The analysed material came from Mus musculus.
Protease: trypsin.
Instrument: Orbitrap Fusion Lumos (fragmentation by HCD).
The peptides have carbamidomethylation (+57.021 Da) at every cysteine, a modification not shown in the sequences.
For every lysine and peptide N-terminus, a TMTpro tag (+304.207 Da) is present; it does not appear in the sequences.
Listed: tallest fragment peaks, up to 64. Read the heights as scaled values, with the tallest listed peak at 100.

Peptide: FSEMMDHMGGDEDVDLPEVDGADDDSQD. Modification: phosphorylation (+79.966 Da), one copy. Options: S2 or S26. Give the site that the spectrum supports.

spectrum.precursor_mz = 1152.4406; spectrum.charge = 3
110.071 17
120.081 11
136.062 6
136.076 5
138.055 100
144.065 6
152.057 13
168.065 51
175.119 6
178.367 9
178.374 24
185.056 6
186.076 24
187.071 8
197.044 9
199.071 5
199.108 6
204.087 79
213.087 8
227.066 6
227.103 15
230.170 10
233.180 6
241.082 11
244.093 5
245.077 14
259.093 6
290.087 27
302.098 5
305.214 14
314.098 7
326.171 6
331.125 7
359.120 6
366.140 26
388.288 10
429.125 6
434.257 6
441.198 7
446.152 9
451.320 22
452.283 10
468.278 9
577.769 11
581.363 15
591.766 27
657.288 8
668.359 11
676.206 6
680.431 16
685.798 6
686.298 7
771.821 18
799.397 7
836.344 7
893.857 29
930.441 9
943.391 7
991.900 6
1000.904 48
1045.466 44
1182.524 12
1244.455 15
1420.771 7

The modification is on S26: FSEMMDHMGGDEDVDLPEVDGADDDS[+79.9663]QD. Modification at S26 explains b13++ at 893.857, b15++ at 1000.904 and b6 at 1045.466; modification at S2 does not.

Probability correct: 99%
Fragment assignments: [(452.283, "b1"), (668.359, "b3"), (799.397, "b4"), (930.441, "b5"), (1045.466, "b6"), (1182.524, "b7"), (591.766, "b7++"), (657.288, "b8++"), (685.798, "b9++"), (771.821, "b11++"), (836.344, "b12++"), (893.857, "b13++"), (943.391, "b14++"), (1000.904, "b15++"), (244.093, "y2-H2O"), (245.077, "y2-NH3"), (331.125, "y3-H3PO4"), (446.152, "y4-H3PO4"), (676.206, "y6-H3PO4"), (1244.455, "y12-H3PO4"), (991.900, "b15-H2O++"), (302.098, "GDE internal"), (326.171, "DLP internal"), (359.120, "GGDE internal"), (441.198, "PEVD internal"), (110.071, "immonium H"), (120.081, "immonium F"), (305.214, "whole tag"), (686.298, "b9++ M+1")]